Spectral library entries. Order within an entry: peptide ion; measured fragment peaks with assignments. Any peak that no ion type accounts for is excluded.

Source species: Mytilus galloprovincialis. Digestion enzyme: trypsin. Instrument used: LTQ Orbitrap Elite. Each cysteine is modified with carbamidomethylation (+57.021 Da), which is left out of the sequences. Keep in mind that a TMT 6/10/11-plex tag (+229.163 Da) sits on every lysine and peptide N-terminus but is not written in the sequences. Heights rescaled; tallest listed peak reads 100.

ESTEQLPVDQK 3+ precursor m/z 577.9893
[102.055,23%] [E immonium]
[230.170,95%] [tag ion]
[376.276,56%] [y1]
[487.308,14%] [y2-NH3]
[504.333,24%] [y2]
[529.281,16%] [b3-H2O]
[547.291,31%] [b3]
[619.362,62%] [y3]
[648.342,13%] [a4]
[676.334,71%] [b4]
[718.425,20%] [y4]
[776.397,36%] [a5]
[804.395,100%] [b5]
[815.482,56%] [y5]
[917.468,16%] [b6]
Certainty: confident

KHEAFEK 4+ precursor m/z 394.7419
[110.071,21%] [H immonium]
[120.081,100%] [F immonium]
[230.170,38%] [tag ion]
[294.218,3%] [b1++]
[359.250,2%] [y1-NH3]
[376.276,72%] [y1]
[487.309,26%] [y2-H2O]
[505.319,73%] [y2]
[559.432,3%] [a1]
[587.429,16%] [b1]
[634.373,3%] [y3-H2O]
[652.387,28%] [y3]
[696.492,17%] [a2]
[723.427,5%] [y4]
[724.487,27%] [b2]
[825.534,9%] [a3]
[853.530,24%] [b3]
[896.572,7%] [a4]
[924.566,11%] [b4]
Certainty: confident

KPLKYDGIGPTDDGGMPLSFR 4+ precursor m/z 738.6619
[104.053,11%] [M immonium]
[120.081,29%] [F immonium]
[136.076,8%] [Y immonium]
[171.113,6%] [internal-GI]
[175.119,17%] [y1]
[183.149,9%] [internal-PL-CO]
[211.145,8%] [internal-PL]
[230.170,64%] [tag ion]
[256.130,4%] [internal-GPT]
[296.126,6%] [internal-PTD-H2O]
[314.135,5%] [internal-PTD]
[392.193,6%] [y3-NH3]
[409.219,16%] [y3]
[522.302,25%] [y4]
[587.427,21%] [b1]
[602.332,13%] [y5-NH3]
[619.356,100%] [y5]
[750.397,11%] [y6]
[807.419,17%] [y7]
[846.494,13%] [internal-PLKYD]
[864.440,79%] [y8]
[979.470,30%] [y9]
[1094.492,51%] [y10]
[1101.613,5%] [b15++]
[1177.520,7%] [y11-H2O]
[1195.545,33%] [y11]
[1292.585,17%] [y12]
[1349.603,10%] [y13]
[1519.724,14%] [y15]
[1797.792,6%] [y17]
Certainty: confident

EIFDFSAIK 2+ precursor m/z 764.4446
[120.081,7%] [F immonium]
[230.170,100%] [tag ion]
[331.218,23%] [a1]
[359.213,83%] [b1]
[376.185,5%] [internal-IFD]
[376.277,44%] [y1]
[444.303,21%] [a2]
[472.298,48%] [b2]
[489.360,19%] [y2]
[560.397,22%] [y3]
[619.366,15%] [b3]
[647.430,19%] [y4]
[734.394,98%] [b4]
[794.499,33%] [y5]
[881.461,21%] [b5]
[909.525,24%] [y6]
[940.503,14%] [a6]
[968.495,41%] [b6]
[1011.536,20%] [a7]
[1039.523,31%] [b7]
[1056.588,23%] [y7]
[1169.672,14%] [y8]
Certainty: confident